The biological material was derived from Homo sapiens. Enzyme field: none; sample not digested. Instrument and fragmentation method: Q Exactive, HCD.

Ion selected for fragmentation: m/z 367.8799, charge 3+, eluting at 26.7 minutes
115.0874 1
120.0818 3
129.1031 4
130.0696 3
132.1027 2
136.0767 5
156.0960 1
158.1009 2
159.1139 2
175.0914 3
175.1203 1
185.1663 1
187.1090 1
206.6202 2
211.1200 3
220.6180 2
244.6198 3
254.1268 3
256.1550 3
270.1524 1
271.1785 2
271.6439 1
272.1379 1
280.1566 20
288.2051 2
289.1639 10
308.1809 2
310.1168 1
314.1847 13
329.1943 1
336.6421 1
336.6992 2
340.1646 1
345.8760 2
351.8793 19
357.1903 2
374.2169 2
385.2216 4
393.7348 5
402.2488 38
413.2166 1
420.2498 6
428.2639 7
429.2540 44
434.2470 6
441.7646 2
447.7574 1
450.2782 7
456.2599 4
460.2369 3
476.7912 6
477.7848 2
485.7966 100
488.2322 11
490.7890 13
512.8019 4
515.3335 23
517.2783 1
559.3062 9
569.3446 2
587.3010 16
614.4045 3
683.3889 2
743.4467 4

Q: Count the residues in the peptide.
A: Length: 9 residues.

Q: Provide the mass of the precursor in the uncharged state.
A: 1100.618 Da, from (m/z − 1.00728) × 3.

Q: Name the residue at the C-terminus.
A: L/I, leucine or isoleucine.

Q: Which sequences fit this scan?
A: MAREVINRI, probability 99%

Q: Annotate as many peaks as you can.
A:
132.1027,y1
288.2051,y2
402.2488,y3
515.3335,y4
614.4045,y5
743.4467,y6
450.2782,y7++
485.7966,y8++
488.2322,b4
244.6198,b4++
587.3010,b5
271.1785,y2-NH3
385.2216,y3-NH3
441.7646,y7-NH3++
476.7912,y8-H2O++
175.0914,a2
460.2369,a4
559.3062,a5
357.1903,ARE internal
456.2599,AREV internal

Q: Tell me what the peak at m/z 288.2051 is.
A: m/z 288.2051: y2, the last 2 residues (RI), charge 1+.

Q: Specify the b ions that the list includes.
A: b4 and b5.

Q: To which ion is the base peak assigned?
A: The peak at m/z 485.7966 is y8++: the last 8 residues (AREVINRI), charge 2+.